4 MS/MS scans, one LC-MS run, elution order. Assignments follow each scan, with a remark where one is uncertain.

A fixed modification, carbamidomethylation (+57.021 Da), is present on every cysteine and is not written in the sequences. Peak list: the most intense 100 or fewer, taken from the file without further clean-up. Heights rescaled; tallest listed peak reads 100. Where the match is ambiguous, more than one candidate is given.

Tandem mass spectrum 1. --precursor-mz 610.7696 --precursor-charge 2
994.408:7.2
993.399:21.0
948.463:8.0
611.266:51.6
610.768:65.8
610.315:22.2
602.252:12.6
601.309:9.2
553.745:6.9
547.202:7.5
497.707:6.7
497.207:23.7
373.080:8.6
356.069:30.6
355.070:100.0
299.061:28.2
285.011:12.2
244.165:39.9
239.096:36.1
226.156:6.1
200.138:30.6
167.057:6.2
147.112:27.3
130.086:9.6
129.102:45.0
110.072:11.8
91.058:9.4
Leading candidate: no peptide assigned
Precursor neutral mass: 1219.525 Da

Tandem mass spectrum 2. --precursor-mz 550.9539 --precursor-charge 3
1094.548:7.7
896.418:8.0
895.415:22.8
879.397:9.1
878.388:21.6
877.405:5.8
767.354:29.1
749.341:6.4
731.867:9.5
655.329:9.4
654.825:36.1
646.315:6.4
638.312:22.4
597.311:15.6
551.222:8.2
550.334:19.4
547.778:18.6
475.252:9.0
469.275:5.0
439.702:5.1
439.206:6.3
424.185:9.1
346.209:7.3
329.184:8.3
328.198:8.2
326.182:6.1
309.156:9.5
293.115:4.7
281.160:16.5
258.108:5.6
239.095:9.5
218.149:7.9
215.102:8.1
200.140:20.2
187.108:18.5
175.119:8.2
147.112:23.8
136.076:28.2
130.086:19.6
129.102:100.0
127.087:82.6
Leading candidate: unidentified
Precursor neutral mass: 1649.840 Da

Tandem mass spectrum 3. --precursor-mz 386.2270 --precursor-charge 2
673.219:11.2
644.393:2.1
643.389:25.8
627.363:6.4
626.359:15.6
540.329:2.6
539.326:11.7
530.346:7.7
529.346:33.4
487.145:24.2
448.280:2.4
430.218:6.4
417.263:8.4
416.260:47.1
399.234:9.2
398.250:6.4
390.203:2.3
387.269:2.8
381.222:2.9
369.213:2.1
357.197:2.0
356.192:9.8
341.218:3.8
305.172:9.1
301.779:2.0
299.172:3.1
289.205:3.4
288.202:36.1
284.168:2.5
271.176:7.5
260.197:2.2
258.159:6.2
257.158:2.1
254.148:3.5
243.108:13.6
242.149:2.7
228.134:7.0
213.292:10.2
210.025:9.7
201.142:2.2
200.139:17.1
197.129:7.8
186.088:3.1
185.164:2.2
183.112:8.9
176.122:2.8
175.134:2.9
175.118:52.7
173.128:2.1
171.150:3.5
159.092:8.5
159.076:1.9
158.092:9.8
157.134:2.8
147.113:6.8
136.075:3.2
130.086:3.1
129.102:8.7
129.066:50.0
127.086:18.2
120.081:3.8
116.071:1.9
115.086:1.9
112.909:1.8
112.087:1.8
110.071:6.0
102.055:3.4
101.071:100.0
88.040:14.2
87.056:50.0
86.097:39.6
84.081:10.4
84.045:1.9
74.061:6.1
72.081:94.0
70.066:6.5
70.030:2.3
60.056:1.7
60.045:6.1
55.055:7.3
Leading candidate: GANLQIR - favoured
Precursor neutral mass: 770.439 Da
Peak labels: [(84.05, "immonium Q-NH3"), (86.10, "immonium L/I"), (87.06, "immonium N"), (101.07, "a2"), (112.09, "immonium R-NH3"), (129.07, "b2"), (158.09, "y1-NH3"), (175.12, "y1"), (176.12, "y1 isotope"), (186.09, "internal AN"), (200.14, "internal NL-CO"), (201.14, "internal NL-CO isotope"), (228.13, "internal NL"), (242.15, "internal LQ"), (243.11, "b3"), (271.18, "y2-NH3"), (288.20, "y2"), (289.21, "y2 isotope"), (299.17, "internal ANL"), (356.19, "b4"), (357.20, "b4 isotope"), (398.25, "y3-H2O"), (399.23, "y3-NH3"), (416.26, "y3"), (417.26, "y3 isotope"), (529.35, "y4"), (530.35, "y4 isotope"), (626.36, "y5-NH3"), (627.36, "y5-NH3 isotope"), (643.39, "y5"), (644.39, "y5 isotope")]

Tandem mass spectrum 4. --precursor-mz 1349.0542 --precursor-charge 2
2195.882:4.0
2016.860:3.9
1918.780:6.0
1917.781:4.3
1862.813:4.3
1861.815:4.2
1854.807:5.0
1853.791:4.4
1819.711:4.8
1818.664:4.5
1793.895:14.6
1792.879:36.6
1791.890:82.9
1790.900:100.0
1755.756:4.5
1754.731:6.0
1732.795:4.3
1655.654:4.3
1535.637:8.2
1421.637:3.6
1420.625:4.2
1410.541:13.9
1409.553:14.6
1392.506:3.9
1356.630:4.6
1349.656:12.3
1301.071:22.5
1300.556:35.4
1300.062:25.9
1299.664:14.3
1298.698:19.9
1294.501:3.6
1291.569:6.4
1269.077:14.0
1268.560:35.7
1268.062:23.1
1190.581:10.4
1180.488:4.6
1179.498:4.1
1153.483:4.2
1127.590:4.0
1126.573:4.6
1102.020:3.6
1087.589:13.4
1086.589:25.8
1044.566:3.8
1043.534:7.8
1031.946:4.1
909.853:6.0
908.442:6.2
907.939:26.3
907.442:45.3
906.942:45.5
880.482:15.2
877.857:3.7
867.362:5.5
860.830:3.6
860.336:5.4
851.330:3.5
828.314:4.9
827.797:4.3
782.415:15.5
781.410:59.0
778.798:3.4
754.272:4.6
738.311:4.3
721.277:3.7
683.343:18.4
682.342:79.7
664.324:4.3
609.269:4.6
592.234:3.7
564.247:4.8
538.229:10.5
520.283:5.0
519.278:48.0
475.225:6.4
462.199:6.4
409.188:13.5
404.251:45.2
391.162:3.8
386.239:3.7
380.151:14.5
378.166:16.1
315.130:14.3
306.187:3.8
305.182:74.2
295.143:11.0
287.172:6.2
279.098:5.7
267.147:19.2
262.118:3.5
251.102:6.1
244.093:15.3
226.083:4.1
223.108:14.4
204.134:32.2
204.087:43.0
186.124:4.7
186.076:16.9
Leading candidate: no peptide assigned
Precursor neutral mass: 2696.094 Da

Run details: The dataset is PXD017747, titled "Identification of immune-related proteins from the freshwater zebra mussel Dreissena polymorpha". Origin (species): Dreissena polymorpha. Peptides were produced with trypsin as the protease. Which instrument? Q Exactive HF.